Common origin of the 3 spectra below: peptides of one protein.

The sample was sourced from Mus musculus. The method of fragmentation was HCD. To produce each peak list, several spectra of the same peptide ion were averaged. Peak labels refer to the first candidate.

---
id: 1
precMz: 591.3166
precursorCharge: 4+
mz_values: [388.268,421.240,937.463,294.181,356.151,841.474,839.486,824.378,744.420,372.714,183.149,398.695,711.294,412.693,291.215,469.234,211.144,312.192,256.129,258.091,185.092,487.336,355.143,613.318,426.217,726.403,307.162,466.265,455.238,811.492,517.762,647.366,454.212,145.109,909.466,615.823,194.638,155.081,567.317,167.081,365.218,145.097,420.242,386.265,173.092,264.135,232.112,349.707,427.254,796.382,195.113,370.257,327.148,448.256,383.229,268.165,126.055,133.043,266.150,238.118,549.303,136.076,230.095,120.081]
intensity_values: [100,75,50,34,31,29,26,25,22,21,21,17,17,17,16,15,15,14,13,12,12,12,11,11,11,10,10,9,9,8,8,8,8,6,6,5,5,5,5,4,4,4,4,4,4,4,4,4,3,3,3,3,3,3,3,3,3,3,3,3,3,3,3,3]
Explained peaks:
291.22  y1+
388.27  y2+
194.64  y2++
487.34  y3+
647.37  y4+
744.42  y5+
372.71  y5++
841.47  y6+
421.24  y6++
711.29  b5+
356.15  b5++
824.38  b6+
412.69  b6++
937.46  b7+
469.23  b7++
517.76  b8++
370.26  y2-H2O+
427.25  b3-H3PO4+
613.32  b5-H3PO4+
307.16  b5-H3PO4++
726.40  b6-H3PO4+
839.49  b7-H3PO4+
420.24  b7-H3PO4++
615.82  b10-H2O++
796.38  a6+
909.47  a7+
145.10  int TA-CO
155.08  int TA-H2O
173.09  int TA
183.15  int IP-CO
195.11  int PP
211.14  int IP
230.10  int PC[Carbamidomethyl]-CO
258.09  int PC[Carbamidomethyl]
294.18  int PLT-H2O
312.19  int PLT
355.14  int PPC[Carbamidomethyl]
383.23  int PLTA
454.21  int PPC[Carbamidomethyl]V
133.04  imm C(cam)
145.11  whole tag
Best candidate: [iTRAQ4plex]-RGS[Phospho]ADIIPLTATTPPC[Carbamidomethyl]VPK[iTRAQ4plex], probability 0.99

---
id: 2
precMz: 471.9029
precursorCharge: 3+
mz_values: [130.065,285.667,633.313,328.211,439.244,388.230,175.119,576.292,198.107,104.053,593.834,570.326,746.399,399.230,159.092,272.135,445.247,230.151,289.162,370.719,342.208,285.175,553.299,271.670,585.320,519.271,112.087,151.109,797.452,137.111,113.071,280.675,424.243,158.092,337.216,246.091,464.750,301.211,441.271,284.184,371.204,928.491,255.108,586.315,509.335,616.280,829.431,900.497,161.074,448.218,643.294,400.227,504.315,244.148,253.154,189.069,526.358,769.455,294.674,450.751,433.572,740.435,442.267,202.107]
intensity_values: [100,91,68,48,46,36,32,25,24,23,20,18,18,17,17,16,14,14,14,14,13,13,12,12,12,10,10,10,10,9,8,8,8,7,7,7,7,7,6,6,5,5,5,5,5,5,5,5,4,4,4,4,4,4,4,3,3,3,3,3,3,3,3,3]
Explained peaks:
175.12  y1+
289.16  y2+
388.23  y3+
519.27  y4+
576.29  y5+
633.31  y6+
746.40  y7+
301.21  b1+
151.11  b1++
244.15  b2++
448.22  b6++
158.09  y1-NH3+
272.14  y2-NH3+
371.20  y3-NH3+
829.43  y8-H3PO4+
570.33  b3-H3PO4+
285.67  b3-H3PO4++
342.21  b4-H3PO4++
740.44  b5-H3PO4+
370.72  b5-H3PO4++
797.45  b6-H3PO4+
399.23  b6-H3PO4++
928.49  b7-H3PO4+
464.75  b7-H3PO4++
439.24  precursor-H3PO4+++
161.07  int GM-CO
189.07  int GM
246.09  int GGM
104.05  imm M
112.09  imm R-NH3
159.09  imm W
Best candidate: [iTRAQ4plex]-RWT[Phospho]LGGMVNR, probability 0.99

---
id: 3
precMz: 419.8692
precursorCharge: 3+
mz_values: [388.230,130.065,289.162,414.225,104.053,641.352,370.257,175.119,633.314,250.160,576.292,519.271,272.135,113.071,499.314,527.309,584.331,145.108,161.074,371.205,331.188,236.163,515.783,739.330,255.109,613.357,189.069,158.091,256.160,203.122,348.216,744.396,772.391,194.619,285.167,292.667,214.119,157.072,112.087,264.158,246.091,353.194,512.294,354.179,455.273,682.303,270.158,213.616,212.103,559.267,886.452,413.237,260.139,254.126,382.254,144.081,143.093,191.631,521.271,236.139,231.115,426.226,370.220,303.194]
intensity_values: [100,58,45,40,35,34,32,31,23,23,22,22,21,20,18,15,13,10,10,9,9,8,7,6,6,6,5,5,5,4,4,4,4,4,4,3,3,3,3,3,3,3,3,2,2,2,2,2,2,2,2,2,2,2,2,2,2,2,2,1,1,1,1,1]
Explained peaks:
175.12  y1+
289.16  y2+
388.23  y3+
194.62  y3++
519.27  y4+
260.14  y4++
576.29  y5+
633.31  y6+
331.19  b1+
682.30  b4+
739.33  b5+
158.09  y1-NH3+
272.14  y2-NH3+
370.22  y3-H2O+
371.21  y3-NH3+
559.27  y5-NH3+
414.23  b2-H3PO4+
527.31  b3-H3PO4+
584.33  b4-H3PO4+
641.35  b5-H3PO4+
772.39  b6-H3PO4+
303.19  a1+
161.07  int GM-CO
189.07  int GM
203.12  int MV-CO
214.12  int VN
231.12  int MV
246.09  int GGM
104.05  imm M
112.09  imm R-NH3
145.11  whole tag
Best candidate: [iTRAQ4plex]-WT[Phospho]LGGMVNR, probability 0.99

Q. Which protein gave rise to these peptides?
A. SH3 and PX domain-containing protein 2A (Sh3pxd2a, O89032).

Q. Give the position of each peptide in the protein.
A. RWTLGGMVNR (254-263), WTLGGMVNR (255-263), RGSADIIPLTATTPPCVPK (810-828).

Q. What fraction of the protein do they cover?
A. The covered part amounts to 29 of 1124 residues (3%).